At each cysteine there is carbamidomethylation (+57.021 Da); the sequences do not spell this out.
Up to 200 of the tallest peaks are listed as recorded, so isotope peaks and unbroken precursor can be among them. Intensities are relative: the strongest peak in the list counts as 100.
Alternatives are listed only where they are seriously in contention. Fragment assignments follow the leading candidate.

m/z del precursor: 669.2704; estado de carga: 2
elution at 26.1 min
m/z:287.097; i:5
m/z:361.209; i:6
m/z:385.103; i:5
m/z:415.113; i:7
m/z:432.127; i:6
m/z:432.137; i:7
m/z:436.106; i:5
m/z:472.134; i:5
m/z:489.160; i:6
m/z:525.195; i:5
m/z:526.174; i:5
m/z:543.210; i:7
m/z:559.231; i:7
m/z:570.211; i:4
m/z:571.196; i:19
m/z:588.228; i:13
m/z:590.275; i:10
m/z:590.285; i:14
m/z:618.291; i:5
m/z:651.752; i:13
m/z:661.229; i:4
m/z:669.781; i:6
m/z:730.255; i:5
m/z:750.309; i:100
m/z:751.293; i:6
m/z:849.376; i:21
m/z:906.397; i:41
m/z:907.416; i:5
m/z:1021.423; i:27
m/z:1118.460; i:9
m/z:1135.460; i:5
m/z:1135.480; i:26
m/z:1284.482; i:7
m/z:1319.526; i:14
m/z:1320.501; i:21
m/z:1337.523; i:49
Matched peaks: 287.097 int. NDG, 361.209 y3, 415.113 b4-NH3, 432.137 b4, 472.134 b5-NH3, 489.160 b5, 559.231 y10-H2O^2, 570.211 b6-H2O, 571.196 b6-NH3, 588.228 b6, 590.275 y5, 730.255 b7-H2O, 750.309 y6, 849.376 y7, 906.397 y8, 1021.423 y9, 1118.460 y10-NH3, 1135.460 y10, 1337.523 precursor
Sequence: SDNDGVCDNVDK
ID confidence: almost certain, 99%
Lower-ranked matches: nothing close
Calculated mass: 1336.5201 Da; Error: +4.6 ppm; Explained intensity: 69%; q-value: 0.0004; Observed mass: 1336.526 Da

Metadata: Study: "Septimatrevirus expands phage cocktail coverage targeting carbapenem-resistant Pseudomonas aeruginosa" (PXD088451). The digest was prepared with trypsin. What were the spectra measured on? timsTOF HT.